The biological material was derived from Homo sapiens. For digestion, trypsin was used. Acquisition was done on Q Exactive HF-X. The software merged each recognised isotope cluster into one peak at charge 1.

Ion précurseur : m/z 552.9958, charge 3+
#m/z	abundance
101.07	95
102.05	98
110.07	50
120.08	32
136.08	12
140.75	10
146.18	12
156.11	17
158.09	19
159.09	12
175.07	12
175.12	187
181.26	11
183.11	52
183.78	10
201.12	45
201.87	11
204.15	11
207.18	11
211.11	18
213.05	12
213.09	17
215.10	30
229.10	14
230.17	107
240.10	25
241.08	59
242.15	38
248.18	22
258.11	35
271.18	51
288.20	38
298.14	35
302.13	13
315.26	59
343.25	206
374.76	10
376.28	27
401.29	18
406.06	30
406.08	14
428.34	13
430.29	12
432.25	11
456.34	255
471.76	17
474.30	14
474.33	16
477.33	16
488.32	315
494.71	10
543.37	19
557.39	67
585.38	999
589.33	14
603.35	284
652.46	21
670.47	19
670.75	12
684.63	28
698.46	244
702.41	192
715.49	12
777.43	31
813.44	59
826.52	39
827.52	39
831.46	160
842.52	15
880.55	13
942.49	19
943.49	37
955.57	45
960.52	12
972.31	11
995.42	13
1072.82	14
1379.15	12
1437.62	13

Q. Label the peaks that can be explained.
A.
imm. Q	101.07
imm. E	102.05
y1-NH3+	158.09
y1+	175.12
SL-H2O internal	183.11
SL internal	201.12
VD internal	215.10
whole tag	230.17
QE-H2O internal	240.10
LQ internal	242.15
QE internal	258.11
y2-NH3+	271.18
y2+	288.20
VDS internal	302.13
a1+	315.26
b1+	343.25
y3+	401.29
a2+	428.34
b2+	456.34
y4+	488.32
a3+	557.39
b3+	585.38
y5+	603.35
a4+	670.47
b4+	698.46
y6+	702.41
y7-H2O+	813.44
b5+	826.52
b5+ isotope	827.52
y7+	831.46
y8-NH3+	942.49
b6+	955.57

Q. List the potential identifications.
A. (+229.16)-LLELQEVDSLLR
Posterior probability: 99%

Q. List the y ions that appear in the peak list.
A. y1, y2, y3, y4, y5, y6 and y7.

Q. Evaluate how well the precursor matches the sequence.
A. A theoretical m/z of 552.9960 puts the error at -0.3 ppm.

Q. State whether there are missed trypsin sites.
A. There are none.